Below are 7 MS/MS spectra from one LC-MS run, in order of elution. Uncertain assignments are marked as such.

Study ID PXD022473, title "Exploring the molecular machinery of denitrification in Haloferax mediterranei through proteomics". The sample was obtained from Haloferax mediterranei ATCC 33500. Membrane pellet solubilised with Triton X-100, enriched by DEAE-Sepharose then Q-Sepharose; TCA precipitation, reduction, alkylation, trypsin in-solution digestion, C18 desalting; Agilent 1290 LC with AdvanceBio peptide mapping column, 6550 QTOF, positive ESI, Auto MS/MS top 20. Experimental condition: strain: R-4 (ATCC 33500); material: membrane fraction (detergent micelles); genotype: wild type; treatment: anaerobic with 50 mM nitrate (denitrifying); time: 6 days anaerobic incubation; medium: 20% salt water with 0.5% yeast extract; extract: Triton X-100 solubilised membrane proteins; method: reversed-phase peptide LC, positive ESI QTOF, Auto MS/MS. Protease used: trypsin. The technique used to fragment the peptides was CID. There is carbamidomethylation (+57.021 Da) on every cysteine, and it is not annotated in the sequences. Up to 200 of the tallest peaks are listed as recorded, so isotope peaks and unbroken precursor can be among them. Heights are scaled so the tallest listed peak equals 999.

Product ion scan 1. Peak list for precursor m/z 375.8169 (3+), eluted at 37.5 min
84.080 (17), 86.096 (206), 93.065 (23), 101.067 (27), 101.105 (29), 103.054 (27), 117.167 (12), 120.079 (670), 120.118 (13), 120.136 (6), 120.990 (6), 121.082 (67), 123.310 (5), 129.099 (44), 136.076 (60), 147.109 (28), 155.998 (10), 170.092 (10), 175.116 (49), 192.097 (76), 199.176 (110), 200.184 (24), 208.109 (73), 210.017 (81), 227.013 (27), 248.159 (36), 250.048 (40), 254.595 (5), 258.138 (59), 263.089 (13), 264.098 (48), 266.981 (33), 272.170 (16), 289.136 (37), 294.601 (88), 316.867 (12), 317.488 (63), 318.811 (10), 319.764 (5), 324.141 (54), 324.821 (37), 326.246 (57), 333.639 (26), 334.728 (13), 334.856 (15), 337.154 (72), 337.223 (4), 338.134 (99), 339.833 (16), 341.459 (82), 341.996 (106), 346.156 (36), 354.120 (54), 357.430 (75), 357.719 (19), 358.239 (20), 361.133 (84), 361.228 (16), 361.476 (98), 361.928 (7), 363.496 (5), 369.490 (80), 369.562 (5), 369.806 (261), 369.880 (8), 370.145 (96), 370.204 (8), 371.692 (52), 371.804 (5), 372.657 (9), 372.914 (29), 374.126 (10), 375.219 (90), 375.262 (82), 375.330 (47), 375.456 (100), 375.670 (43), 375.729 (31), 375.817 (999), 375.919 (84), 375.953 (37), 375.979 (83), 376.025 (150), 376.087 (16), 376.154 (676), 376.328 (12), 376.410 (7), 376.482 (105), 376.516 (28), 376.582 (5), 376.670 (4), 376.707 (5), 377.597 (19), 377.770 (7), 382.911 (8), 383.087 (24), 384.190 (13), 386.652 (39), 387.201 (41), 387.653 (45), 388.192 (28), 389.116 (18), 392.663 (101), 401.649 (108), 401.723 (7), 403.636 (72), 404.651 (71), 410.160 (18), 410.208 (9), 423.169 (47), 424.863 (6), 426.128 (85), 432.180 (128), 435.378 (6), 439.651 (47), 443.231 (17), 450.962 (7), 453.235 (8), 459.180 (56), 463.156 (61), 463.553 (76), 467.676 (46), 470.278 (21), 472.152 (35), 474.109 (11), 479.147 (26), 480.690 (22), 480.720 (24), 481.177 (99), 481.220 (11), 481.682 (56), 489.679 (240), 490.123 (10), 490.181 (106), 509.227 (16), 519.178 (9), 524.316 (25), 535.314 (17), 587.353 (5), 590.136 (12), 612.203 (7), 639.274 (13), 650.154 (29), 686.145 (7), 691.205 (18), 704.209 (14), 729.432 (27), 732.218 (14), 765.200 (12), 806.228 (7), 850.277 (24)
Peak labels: none
Possible sequences: unassigned

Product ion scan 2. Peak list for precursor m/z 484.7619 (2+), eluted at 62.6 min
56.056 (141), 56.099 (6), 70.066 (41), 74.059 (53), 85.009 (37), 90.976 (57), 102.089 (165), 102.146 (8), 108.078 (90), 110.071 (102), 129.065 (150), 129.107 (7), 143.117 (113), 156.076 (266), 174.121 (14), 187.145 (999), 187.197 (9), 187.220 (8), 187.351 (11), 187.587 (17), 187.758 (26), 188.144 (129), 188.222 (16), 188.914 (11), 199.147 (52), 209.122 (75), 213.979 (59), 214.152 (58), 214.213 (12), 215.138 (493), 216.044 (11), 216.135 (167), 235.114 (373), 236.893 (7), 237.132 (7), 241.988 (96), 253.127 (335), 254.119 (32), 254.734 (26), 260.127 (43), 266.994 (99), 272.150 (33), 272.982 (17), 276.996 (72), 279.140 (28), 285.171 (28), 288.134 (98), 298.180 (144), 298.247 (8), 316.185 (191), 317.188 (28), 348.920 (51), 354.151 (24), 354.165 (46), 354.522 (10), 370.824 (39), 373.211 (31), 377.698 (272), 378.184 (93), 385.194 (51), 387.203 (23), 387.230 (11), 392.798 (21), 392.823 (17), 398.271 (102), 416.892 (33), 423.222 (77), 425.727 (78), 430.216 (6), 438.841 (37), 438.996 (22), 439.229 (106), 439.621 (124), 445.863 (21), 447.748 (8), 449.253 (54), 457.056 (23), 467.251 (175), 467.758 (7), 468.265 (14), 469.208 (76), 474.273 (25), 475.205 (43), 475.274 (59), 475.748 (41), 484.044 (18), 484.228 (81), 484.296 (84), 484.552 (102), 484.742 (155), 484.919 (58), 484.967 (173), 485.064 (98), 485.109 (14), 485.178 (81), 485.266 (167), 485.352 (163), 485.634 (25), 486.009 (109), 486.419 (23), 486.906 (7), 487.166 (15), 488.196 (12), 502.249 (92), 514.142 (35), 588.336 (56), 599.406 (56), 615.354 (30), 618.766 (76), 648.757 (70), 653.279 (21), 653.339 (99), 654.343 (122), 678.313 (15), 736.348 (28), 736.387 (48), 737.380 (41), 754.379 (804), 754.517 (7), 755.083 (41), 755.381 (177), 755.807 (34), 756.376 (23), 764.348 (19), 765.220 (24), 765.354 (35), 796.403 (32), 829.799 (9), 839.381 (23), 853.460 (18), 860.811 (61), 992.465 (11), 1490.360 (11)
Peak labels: 187.145 a2; 754.379 y6; 215.138 b2; 253.127 y2; 377.698 y6^2; 156.076 y1; 316.185 b3; 755.381 y6+i; 467.251 y4; 298.180 b3-H2O; 110.071 immonium H; 653.339 y5; 288.134 internal TW; 449.253 y4-H2O; 74.059 a1; 736.387 y6-H2O; 475.748 precursor-H2O^2; 70.066 immonium P; 615.354 b5; 317.188 b3+i
Possible sequences:
  TITWLTPH | 90%

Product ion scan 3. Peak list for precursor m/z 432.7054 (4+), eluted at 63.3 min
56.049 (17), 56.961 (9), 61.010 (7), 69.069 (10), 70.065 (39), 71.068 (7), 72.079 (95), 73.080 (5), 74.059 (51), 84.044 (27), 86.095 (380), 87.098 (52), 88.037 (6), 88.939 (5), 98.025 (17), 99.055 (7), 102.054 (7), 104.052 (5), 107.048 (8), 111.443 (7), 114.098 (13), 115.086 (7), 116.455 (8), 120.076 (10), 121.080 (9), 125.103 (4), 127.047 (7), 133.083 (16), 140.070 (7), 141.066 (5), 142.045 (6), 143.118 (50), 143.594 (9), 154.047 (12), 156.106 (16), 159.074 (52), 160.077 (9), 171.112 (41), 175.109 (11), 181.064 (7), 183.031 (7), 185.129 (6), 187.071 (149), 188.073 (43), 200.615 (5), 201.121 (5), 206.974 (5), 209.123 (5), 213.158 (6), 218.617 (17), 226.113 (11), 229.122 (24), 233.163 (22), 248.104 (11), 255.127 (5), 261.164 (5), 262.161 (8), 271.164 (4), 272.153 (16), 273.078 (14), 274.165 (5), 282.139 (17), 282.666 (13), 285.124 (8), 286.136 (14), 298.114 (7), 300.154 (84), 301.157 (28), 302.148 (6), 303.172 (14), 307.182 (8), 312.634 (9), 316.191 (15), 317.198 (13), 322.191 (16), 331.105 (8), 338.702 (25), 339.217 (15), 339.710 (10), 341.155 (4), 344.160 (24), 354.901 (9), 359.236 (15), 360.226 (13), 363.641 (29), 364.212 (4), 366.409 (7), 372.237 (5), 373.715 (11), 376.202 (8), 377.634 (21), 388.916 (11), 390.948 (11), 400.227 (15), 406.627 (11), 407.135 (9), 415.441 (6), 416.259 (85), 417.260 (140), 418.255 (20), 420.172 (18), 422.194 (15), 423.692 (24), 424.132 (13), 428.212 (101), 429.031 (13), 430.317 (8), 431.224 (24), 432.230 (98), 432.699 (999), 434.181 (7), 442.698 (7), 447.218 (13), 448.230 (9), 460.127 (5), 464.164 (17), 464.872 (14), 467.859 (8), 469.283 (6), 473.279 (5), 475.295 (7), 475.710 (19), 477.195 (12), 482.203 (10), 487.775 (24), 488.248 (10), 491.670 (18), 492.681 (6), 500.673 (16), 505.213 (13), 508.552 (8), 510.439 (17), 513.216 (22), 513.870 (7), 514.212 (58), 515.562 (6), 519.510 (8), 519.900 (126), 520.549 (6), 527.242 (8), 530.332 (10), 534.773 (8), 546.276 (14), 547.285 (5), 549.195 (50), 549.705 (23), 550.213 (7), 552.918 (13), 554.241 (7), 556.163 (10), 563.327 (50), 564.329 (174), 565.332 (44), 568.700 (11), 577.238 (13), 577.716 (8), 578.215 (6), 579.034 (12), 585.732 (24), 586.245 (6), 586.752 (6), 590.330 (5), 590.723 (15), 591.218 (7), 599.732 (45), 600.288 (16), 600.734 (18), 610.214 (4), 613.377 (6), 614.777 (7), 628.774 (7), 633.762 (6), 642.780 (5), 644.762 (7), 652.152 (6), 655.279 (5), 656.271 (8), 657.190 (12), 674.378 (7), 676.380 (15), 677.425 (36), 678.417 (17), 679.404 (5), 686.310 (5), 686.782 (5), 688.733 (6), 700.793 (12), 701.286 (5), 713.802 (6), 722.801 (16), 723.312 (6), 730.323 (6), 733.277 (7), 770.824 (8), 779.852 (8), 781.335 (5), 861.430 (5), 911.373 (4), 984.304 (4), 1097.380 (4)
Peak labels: 86.095 immonium L/I; 417.260 y3; 519.900 y13^3; 428.212 precursor-H2O^4; 72.079 immonium V; 87.098 immonium L/I+i; 74.059 immonium T; 143.118 a2; 171.112 b2; 84.044 immonium E-H2O; 487.775 y8^2; 722.801 y12^2; 316.191 y5^2; 400.227 y3-NH3; 552.918 y14^3; 373.715 y6^2; 482.203 y12^3; 530.332 y4; 143.594 y2-NH3^2; 770.824 y13-NH3^2; 102.054 immonium E; 713.802 y12-H2O^2; 88.037 immonium D; 613.377 y5-H2O; 104.052 immonium M; 200.615 y3-NH3^2; 861.430 y7
Possible sequences:
  AVLGDMELDDTLNKR + a potassium ion in place of a proton (+37.956 Da) (site open) | 90%

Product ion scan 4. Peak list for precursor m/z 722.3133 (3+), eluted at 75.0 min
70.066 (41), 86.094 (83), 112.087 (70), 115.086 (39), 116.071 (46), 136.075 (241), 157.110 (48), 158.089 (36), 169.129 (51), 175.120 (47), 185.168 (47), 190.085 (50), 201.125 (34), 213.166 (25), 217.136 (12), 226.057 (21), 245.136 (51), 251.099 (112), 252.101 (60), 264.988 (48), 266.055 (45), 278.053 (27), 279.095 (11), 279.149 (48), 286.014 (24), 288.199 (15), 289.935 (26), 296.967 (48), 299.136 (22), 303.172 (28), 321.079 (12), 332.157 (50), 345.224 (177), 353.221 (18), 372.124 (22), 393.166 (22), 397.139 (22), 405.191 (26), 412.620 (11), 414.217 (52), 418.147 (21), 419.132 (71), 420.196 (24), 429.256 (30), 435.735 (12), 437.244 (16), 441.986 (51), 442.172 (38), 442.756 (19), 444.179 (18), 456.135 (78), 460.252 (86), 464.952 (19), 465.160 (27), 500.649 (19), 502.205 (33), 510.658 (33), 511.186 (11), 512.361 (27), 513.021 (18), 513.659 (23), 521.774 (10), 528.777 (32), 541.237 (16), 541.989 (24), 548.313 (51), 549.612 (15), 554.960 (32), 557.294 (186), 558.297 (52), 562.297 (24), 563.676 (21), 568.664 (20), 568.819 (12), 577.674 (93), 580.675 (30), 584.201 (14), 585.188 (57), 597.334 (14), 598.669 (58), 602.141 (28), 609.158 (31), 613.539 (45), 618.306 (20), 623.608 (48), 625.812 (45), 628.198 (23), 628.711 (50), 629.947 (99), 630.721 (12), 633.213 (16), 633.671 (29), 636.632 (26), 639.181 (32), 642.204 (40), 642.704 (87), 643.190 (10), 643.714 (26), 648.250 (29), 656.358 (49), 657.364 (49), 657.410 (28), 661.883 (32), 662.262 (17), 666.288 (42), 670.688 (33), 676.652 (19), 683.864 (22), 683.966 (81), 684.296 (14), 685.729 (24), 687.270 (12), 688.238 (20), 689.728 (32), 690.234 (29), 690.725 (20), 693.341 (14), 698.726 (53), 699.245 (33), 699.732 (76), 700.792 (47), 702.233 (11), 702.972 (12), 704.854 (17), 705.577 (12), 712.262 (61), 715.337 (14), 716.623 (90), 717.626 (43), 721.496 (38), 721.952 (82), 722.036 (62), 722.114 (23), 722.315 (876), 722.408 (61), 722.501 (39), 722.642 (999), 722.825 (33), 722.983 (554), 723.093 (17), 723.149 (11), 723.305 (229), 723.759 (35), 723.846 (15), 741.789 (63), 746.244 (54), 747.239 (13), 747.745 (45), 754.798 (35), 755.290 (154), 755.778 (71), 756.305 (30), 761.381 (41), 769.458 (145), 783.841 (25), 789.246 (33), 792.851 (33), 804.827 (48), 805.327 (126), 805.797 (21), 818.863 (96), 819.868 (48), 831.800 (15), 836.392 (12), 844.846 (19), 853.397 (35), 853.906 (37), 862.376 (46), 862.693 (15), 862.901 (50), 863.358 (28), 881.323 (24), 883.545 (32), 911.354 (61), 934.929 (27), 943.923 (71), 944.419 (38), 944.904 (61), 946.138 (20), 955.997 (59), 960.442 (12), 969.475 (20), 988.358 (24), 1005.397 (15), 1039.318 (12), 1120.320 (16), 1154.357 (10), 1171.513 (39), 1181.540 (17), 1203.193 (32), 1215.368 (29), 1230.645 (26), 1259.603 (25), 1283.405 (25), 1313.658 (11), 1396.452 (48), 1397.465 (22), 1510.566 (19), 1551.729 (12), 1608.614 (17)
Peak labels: 722.315 precursor^3; 136.075 immonium Y; 557.294 y5; 345.224 y3; 769.458 y7; 251.099 a2; 818.863 y15^2; 460.252 y4; 86.094 immonium L/I; 943.923 y17^2; 112.087 immonium R-NH3; 558.297 y5+i; 656.358 y12^2; 157.110 y1-H2O; 175.120 y1; 70.066 immonium P; 944.419 y17^2+i; 853.906 y16-H2O^2+i; 158.089 y1-NH3; 853.397 y16-H2O^2; 934.929 y17-H2O^2; 1283.405 b11; 562.297 y10-NH3^2; 1608.614 b14; 288.199 y2; 687.270 b6; 511.186 b4-H2O; 279.095 b2; 1154.357 b10
Possible sequences:
  DYYSASEGNEEILVPDGLR with a calcium ion in place of two protons (+37.947 Da); the site is not settled | 40%

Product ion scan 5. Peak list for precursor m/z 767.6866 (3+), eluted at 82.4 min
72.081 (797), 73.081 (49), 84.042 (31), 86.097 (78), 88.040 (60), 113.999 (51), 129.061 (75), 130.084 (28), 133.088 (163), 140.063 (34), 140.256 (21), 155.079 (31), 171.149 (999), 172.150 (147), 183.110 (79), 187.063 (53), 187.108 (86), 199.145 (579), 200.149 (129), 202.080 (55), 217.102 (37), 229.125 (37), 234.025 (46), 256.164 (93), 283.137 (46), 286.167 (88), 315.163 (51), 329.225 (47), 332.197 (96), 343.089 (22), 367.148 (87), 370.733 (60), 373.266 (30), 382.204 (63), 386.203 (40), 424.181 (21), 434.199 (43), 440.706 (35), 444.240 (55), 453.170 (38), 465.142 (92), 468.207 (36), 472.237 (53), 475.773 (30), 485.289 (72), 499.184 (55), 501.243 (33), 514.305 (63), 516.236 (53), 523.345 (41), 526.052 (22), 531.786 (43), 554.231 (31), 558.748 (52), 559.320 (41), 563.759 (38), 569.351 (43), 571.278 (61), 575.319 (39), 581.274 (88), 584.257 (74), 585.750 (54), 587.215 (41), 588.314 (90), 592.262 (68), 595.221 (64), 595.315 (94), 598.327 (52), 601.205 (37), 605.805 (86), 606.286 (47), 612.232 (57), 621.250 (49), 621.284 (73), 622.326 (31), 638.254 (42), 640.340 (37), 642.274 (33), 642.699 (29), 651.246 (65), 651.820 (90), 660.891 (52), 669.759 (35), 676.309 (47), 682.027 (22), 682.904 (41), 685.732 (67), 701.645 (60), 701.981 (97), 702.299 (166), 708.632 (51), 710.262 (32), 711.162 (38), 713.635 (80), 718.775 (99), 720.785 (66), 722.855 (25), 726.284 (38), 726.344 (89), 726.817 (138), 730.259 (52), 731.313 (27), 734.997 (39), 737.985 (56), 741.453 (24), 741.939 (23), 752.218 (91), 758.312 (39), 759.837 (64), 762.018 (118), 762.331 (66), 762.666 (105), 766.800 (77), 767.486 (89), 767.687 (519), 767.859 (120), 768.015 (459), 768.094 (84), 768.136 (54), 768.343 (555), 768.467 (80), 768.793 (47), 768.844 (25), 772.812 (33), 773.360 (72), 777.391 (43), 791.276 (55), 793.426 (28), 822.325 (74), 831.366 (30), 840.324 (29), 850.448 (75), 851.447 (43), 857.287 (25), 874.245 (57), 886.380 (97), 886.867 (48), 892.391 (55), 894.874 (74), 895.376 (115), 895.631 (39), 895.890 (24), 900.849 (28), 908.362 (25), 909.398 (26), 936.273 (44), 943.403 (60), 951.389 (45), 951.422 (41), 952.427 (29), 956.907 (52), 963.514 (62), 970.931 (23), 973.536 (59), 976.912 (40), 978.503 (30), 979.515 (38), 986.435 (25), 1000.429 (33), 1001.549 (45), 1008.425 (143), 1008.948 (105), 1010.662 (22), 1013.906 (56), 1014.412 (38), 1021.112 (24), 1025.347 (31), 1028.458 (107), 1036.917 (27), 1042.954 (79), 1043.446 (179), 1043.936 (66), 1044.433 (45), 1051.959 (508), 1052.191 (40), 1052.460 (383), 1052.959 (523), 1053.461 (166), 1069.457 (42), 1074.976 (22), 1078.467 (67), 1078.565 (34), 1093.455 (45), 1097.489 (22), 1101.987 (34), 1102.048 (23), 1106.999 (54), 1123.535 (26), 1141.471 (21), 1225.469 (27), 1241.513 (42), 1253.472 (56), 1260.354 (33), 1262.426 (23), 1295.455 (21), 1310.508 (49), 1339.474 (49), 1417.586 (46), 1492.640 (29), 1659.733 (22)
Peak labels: none
Possible sequences: no peptide assigned

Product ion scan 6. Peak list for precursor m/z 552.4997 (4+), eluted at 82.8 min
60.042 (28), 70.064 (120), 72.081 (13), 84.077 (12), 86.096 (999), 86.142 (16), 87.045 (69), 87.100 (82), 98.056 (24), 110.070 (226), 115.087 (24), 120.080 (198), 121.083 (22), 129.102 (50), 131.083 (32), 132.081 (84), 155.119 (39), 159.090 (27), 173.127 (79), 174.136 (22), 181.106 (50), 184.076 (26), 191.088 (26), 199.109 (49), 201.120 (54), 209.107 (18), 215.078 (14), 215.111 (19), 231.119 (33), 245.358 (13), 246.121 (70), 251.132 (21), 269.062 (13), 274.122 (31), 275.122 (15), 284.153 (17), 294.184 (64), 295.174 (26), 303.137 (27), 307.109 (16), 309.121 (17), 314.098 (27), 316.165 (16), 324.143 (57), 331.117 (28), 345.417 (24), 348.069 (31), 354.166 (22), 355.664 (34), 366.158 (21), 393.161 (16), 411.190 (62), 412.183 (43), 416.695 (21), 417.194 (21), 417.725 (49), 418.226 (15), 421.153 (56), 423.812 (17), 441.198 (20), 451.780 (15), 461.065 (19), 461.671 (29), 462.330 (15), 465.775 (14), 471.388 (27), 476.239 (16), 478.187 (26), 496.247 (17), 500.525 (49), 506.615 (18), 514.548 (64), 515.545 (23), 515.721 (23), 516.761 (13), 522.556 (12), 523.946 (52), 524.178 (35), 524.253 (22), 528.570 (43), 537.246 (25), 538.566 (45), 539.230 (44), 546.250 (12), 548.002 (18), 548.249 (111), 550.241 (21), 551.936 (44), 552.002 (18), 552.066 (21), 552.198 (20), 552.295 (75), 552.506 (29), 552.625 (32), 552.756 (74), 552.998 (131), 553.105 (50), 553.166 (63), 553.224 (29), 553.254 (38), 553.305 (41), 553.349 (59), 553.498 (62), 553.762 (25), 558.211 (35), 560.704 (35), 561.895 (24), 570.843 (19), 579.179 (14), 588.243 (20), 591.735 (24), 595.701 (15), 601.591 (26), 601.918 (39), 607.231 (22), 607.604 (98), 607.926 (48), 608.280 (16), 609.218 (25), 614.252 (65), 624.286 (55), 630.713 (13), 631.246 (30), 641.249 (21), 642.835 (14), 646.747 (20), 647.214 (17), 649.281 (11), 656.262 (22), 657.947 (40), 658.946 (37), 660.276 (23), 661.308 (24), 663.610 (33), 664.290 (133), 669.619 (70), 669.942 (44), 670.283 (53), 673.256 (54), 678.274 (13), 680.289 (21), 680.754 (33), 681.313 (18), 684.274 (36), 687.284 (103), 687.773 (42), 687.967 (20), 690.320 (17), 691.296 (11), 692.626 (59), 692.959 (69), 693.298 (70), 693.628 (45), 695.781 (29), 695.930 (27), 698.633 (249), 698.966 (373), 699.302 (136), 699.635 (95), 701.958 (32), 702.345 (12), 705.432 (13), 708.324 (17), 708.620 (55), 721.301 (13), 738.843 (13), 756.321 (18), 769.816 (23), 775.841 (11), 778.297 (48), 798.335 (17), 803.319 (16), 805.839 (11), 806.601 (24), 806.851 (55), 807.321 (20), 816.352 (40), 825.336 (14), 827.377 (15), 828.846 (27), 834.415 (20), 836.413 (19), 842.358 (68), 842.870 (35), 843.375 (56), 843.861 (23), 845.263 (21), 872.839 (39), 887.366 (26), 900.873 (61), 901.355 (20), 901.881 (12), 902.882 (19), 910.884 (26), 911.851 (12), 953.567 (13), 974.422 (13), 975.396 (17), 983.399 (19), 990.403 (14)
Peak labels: none
Possible sequences: no reliable match

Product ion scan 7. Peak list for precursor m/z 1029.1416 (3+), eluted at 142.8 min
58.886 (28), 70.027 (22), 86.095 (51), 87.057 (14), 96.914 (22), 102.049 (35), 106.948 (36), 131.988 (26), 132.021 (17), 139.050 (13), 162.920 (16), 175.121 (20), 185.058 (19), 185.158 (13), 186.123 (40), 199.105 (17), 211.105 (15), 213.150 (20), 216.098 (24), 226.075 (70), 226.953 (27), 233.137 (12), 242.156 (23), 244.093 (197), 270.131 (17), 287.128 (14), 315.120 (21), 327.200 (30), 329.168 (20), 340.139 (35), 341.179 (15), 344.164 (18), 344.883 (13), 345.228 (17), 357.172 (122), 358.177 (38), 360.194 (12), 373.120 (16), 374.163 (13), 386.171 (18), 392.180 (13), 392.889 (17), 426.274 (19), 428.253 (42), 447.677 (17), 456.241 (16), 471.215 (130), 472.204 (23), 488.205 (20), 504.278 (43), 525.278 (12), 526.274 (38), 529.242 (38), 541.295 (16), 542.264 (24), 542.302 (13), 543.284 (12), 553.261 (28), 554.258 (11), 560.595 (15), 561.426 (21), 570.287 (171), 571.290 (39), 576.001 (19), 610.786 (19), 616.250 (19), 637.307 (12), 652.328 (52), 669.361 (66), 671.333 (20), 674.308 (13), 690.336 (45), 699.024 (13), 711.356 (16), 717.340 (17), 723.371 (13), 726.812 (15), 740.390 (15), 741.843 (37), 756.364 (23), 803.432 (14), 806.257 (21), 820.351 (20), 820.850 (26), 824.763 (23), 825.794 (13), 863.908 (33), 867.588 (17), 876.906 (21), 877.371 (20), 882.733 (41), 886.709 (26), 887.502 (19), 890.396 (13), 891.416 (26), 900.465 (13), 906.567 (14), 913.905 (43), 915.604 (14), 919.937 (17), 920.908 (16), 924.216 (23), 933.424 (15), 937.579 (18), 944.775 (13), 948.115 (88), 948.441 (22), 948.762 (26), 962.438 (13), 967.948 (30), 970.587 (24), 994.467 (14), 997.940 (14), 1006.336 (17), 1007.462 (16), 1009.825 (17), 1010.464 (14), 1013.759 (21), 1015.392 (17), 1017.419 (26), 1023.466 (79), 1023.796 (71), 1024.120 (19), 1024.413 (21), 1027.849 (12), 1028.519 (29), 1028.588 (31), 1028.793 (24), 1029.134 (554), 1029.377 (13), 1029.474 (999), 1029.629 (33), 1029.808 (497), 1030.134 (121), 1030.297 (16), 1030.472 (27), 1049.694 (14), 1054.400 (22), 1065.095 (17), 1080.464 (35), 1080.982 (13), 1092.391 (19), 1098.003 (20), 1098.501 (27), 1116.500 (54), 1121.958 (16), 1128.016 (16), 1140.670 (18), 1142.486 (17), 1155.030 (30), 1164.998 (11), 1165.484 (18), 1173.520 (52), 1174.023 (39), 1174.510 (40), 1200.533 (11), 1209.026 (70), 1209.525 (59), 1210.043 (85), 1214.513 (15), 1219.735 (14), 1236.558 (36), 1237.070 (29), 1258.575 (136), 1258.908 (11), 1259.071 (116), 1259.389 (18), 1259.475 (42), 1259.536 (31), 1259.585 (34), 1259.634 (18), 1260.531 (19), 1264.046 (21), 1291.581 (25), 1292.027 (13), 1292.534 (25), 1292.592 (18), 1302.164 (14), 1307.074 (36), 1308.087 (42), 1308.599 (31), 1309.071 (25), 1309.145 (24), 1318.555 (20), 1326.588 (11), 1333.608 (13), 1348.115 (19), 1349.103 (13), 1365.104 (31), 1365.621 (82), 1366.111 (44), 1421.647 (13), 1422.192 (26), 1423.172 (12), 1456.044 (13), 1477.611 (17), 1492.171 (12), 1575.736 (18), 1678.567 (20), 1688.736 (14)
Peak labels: 244.093 b2; 570.287 b5; 1258.575 y25^2; 471.215 b4; 357.172 b3; 1259.071 y25^2+i; 948.115 y28^3; 1023.466 precursor-NH3^3; 1023.796 precursor-NH3^3+i; 1209.026 y24^2; 669.361 b6; 1209.525 y24^2+i; 1173.520 y23^2; 652.328 b6-NH3; 86.095 immonium L/I; 690.336 y6; 504.278 y4; 1308.087 y26^2; 1174.023 y23^2+i; 571.290 b5+i; 358.177 b3+i; 1308.599 y26^2+i; 1365.104 y27^2; 327.200 internal LNV; 553.261 b5-NH3; 891.416 y9; 216.098 a2; 948.441 y28^3+i; 175.121 y1; 1575.736 y15; 456.241 internal ELNV; 740.390 b7; 87.057 a1; 962.438 y10; 1333.608 y13; 723.371 b7-NH3; 374.163 y3-NH3; 1421.647 y28^2; 1200.533 y24-NH3^2; 1164.998 y23-NH3^2
Possible sequences:
  NELNVVADAFTAGAVELIEEAGGSADLSER with a calcium ion in place of two protons (+37.947 Da); the site is not settled | 40%